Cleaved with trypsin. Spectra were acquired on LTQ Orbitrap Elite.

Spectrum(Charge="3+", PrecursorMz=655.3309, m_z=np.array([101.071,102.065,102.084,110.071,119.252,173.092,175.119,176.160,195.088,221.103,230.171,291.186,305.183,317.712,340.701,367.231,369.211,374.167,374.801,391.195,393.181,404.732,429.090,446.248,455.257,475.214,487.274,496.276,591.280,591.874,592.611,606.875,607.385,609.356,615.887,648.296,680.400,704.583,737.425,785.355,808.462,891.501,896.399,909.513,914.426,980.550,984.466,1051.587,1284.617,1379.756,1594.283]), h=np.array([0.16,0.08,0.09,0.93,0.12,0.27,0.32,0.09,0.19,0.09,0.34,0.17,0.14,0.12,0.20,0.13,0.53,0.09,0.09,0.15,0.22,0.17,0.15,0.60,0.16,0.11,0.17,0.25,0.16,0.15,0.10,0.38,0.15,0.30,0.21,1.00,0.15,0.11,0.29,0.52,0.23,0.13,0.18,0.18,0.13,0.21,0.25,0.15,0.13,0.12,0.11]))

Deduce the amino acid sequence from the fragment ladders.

Precursor at m/z 655.3309 and 3+, hence neutral mass 1962.971 Da.

y series, read from the C-terminus, beginning at water plus a proton (19.018):
y1 175.119: +156.101 = R
y3 391.195: +216.076 = a gap consistent with D + T, or E + S
y5 591.280: +200.085 = a gap consistent with A + E
y6 648.296: +57.016 = G
y7 785.355: +137.059 = H
y9 984.466: +199.111 = a gap consistent with A + Q
y ion 1284.617: +300.151 = a gap of unknown composition
From the final y ion to the full peptide (MH+): 679.36 = a gap of unknown composition

Start at 1.007 (a proton) and follow the b series from the N-terminus:
b1 367.231: +366.224 = H with the terminal +229.16
b2 496.276: +129.045 = E
b3 609.356: +113.080 = L/I
b4 680.400: +71.044 = A
b5 737.425: +57.025 = G
b6 808.462: +71.037 = A
b7 909.513: +101.051 = T
b8 980.550: +71.037 = A
b9 1051.587: +71.037 = A

b 1051.587 plus y 785.355 differs from the neutral mass plus two protons by 128.04 = Q

Sequence with mass gaps: [TMT6plex]-HELAGATAAQHG<gap 200.085><gap 216.076>R. Any L could be I.

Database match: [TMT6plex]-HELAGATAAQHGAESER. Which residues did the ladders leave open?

200.085 Da is AE, whose residues add up to 200.080.
216.076 Da is SE, whose residues add up to 216.075.
The whole peptide comes to 1962.971 Da, against 1962.971 measured.

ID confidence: near certain
Peak annotations:
m/z 101.07: Imm-Q
m/z 110.07: Imm-H
m/z 173.09: internal AT
m/z 175.12: y1+
m/z 195.09: internal HG
m/z 230.17: tag ion
m/z 305.18: b3++
m/z 340.70: b4++
m/z 367.23: b1+
m/z 369.21: b5++
m/z 374.17: y3-NH3+
m/z 391.20: y3+
m/z 393.18: y7++
m/z 404.73: b6++
m/z 446.25: b7-H2O++
m/z 455.26: b7++
m/z 496.28: b2+
m/z 591.28: y5+
m/z 609.36: b3+
m/z 648.30: y6+
m/z 680.40: b4+
m/z 737.43: b5+
m/z 785.36: y7+
m/z 808.46: b6+
m/z 891.50: b7-H2O+
m/z 896.40: y8-NH3+
m/z 909.51: b7+
m/z 980.55: b8+
m/z 984.47: y9+
m/z 1051.59: b9+
m/z 1284.62: y13+